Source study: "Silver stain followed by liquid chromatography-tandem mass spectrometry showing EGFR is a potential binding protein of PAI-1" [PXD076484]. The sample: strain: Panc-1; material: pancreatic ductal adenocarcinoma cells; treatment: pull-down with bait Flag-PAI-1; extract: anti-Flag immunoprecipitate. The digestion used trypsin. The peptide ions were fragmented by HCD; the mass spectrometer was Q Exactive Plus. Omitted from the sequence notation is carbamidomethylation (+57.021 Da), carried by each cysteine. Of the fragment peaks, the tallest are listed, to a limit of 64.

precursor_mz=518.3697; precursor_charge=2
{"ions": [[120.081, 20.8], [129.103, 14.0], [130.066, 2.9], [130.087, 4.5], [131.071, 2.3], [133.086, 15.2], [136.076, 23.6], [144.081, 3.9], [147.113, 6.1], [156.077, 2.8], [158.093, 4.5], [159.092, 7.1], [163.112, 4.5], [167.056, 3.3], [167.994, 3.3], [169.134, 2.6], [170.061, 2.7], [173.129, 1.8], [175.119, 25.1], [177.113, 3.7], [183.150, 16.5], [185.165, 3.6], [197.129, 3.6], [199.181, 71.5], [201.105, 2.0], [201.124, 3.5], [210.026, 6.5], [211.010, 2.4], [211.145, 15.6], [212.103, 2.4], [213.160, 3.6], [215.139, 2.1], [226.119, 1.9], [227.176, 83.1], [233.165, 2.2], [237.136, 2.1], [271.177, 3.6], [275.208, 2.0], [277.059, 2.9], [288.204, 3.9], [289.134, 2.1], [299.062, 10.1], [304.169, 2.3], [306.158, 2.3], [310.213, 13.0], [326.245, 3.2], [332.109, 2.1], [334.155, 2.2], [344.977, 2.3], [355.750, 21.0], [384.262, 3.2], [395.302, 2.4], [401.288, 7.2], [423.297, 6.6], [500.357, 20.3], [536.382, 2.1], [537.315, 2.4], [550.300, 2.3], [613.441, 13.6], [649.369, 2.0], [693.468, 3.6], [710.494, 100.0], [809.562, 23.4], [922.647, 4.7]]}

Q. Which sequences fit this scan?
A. ILVPLVLLR [99%]

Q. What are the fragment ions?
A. y1-NH3 at 158.093; internal VP-CO at 169.134; y1 at 175.119; internal PL-CO at 183.150; internal LV-CO at 185.165; internal VP at 197.129; a2 at 199.181; internal PL at 211.145; internal LV at 213.160; b2 at 227.176; y2-NH3 at 271.177; y2 at 288.204; internal LVP at 310.213; b3 at 326.245; y6(2+) at 355.750; y3-NH3 at 384.262; a4 at 395.302; y3 at 401.288; b4 at 423.297; y4 at 500.357; b5 at 536.382; y5 at 613.441; y6-NH3 at 693.468; y6 at 710.494; y7 at 809.562; y8 at 922.647

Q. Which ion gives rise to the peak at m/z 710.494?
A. m/z 710.494 represents y6, namely the last 6 residues (PLVLLR), charge 1+.

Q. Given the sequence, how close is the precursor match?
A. Calculated m/z: 518.3681; error: +3.1 ppm.

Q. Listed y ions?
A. y1, y2, y3, y4, y5, y6, y7 and y8.

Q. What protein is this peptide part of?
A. Bcl-2-like protein 13 (BCL2L13, Q9BXK5), residues 153 to 161.